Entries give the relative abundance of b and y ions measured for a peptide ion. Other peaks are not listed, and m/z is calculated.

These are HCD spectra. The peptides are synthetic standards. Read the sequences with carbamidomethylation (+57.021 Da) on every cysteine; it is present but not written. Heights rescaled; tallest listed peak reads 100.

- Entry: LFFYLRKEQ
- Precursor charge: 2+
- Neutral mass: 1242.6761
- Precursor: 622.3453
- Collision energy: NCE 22
1130.599: 4 y(8)+ / 1097.614: 22 b(8)+ / 983.531: 63 y(7)+ / 968.572: 15 b(7)+ / 840.477: 7 b(6)+ / 836.462: 37 y(6)+
673.399: 22 y(5)+ / 571.292: 4 b(4)+ / 565.803: 47 y(8)++ / 560.315: 12 y(4)+ / 549.311: 52 b(8)++ / 492.269: 100 y(7)++
418.735: 5 y(6)++ / 408.228: 16 b(3)+ / 404.214: 5 y(3)+ / 276.119: 6 y(2)+ / 261.160: 43 b(2)+ / 147.076: 32 y(1)+
END

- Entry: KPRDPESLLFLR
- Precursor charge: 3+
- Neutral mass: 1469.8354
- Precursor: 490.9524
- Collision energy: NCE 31
1089.594: 1 y(9)+ / 1036.579: 1 b(9)+ / 974.567: 9 y(8)+ / 923.495: 5 b(8)+ / 877.514: 4 y(7)+ / 810.410: 5 b(7)+
748.472: 23 y(6)+ / 723.378: 5 b(6)+ / 671.878: 100 y(11)++ / 661.440: 11 y(5)+ / 648.869: 1 b(11)++ / 623.351: 3 y(10)++
594.336: 1 b(5)+ / 592.327: 1 b(10)++ / 548.355: 43 y(4)+ / 518.793: 5 b(9)++ / 497.283: 23 b(4)+ / 487.787: 13 y(8)++
462.251: 15 b(8)++ / 435.271: 38 y(3)+ / 405.709: 10 b(7)++ / 382.256: 1 b(3)+ / 362.193: 10 b(6)++ / 331.223: 1 y(5)++
297.672: 1 b(5)++ / 288.203: 7 y(2)+ / 274.681: 2 y(4)++ / 249.145: 5 b(4)++ / 226.155: 1 b(2)+ / 218.139: 1 y(3)++
175.119: 11 y(1)+
END

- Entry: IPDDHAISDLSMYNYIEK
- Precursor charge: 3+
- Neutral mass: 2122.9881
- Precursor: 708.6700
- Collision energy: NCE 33
1546.746: 4 y(13)+ / 1475.709: 4 y(12)+ / 1362.625: 11 y(11)+ / 1295.594: 4 b(12)+ / 1275.593: 5 y(10)+ / 1164.553: 12 b(11)+
1160.566: 8 y(9)+ / 1077.521: 10 b(10)+ / 1047.482: 66 y(8)+ / 1005.959: 16 y(17)++ / 964.437: 71 b(9)+ / 960.450: 42 y(7)+
899.919: 4 y(15)++ / 849.410: 5 b(8)+ / 842.406: 2 y(14)++ / 829.409: 100 y(6)+ / 762.378: 22 b(7)+ / 666.346: 46 y(5)+
649.294: 70 b(6)+ / 648.300: 2 b(12)++ / 638.300: 2 y(10)++ / 582.780: 7 b(11)++ / 578.257: 16 b(5)+ / 552.303: 27 y(4)+
539.264: 2 b(10)++ / 524.244: 9 y(8)++ / 482.722: 54 b(9)++ / 480.728: 2 y(7)++ / 425.209: 3 b(8)++ / 415.208: 5 y(6)++
389.239: 26 y(3)+ / 381.693: 4 b(7)++ / 326.171: 2 b(3)+ / 325.151: 13 b(6)++ / 289.632: 7 b(5)++ / 276.155: 30 y(2)+
211.144: 9 b(2)+ / 147.113: 24 y(1)+
END

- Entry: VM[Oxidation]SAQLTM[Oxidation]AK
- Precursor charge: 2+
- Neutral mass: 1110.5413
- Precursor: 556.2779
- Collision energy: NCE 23
1012.480: 3 y(9)+ / 965.443: 1 b(9)+ / 894.406: 1 b(8)+ / 865.445: 100 y(8)+ / 778.413: 12 y(7)+ / 747.371: 1 b(7)+
707.376: 16 y(6)+ / 646.323: 4 b(6)+ / 579.317: 12 y(5)+ / 533.239: 5 b(5)+ / 506.744: 27 y(9)++ / 466.233: 11 y(4)+
405.180: 5 b(4)+ / 365.185: 4 y(3)+ / 334.143: 8 b(3)+ / 247.111: 37 b(2)+ / 218.150: 3 y(2)+ / 147.113: 2 y(1)+
END

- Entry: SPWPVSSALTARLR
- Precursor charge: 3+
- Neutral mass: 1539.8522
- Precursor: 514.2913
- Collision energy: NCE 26
974.574: 1 y(9)+ / 727.417: 1 y(13)++ / 678.891: 25 y(12)++ / 585.851: 100 y(11)++ / 537.325: 5 y(10)++ / 487.791: 5 y(9)++
468.224: 1 b(4)+ / 444.275: 1 y(8)++ / 371.171: 9 b(3)+ / 288.203: 1 y(2)+ / 185.092: 6 b(2)+ / 175.119: 1 y(1)+
END